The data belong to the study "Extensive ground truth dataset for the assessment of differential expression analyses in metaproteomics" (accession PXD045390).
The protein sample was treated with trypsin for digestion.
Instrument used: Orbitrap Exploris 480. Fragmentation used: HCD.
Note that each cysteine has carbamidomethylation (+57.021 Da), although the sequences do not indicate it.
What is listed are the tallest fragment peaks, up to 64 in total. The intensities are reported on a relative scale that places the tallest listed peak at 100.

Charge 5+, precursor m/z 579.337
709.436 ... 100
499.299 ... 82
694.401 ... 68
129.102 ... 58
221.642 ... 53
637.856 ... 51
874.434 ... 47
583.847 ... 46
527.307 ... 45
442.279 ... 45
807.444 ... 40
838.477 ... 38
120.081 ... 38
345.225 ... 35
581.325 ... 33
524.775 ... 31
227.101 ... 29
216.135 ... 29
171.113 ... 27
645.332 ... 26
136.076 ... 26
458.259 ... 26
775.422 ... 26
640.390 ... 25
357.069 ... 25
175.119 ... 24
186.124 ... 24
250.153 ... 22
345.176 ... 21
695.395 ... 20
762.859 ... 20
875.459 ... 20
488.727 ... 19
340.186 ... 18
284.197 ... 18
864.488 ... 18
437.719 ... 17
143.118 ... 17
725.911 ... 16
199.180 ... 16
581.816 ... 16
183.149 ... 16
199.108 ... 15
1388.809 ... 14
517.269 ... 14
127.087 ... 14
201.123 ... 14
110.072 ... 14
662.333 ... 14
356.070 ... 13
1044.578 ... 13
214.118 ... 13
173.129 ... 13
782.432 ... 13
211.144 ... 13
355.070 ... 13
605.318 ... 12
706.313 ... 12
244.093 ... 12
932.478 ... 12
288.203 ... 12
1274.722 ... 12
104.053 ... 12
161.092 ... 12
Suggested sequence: LTLKNPDEHIILPEIISKEPLGPAVR [confident]
Theoretical neutral mass: 2891.6484 Da
Bonds covered: 12 of 25
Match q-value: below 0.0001
Source protein: General L-amino acid-binding periplasmic protein AapJ (aapJ, Q52812)
Protein positions: 206-231
Measured neutral mass: 2891.649 Da
Order not fixed by the main ion series: L1-H9, P13-E14, S17-K18, P20-L21, A24-V25
Explained peaks:
Imm-H	110.072
LG-CO internal	143.118
LG internal	171.113
IS-CO internal	173.129
y1+	175.119
LP-CO internal	183.149
PE-CO internal	199.108
IS internal	201.123
LP internal	211.144
SK internal	216.135
y4++	221.642
PE internal	227.101
y5++	250.153
LPE internal	340.186
SKE internal	345.176
y3+	345.225
y4+	442.279
ISKE internal	458.259
y5+	499.299
b9++	524.775
y10++	527.307
y11++	583.847
b11++	637.856
y12++	640.390
b12++	694.401
y7+	709.436
b14++	807.444
y8+	838.477
b11+	1274.722